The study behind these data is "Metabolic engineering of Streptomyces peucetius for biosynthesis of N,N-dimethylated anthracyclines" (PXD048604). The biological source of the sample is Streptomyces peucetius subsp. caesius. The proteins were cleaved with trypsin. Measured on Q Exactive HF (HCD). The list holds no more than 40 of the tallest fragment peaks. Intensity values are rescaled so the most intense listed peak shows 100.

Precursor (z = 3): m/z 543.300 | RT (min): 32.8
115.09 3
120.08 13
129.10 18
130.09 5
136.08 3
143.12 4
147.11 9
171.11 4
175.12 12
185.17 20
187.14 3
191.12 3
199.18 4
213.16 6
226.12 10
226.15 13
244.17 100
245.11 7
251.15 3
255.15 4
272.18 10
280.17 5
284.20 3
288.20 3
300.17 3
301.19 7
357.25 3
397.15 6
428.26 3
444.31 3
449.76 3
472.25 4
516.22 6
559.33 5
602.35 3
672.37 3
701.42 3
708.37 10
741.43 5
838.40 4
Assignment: VLSGPQVTATN[Deamidated]DRLR
P(correct): 70%
Marked peaks: y_1 175.12, a_2 185.17, b_2 213.16, y_4^2 280.17, y_2 288.20, y_3 444.31, y_4 559.33, y_13^2 708.37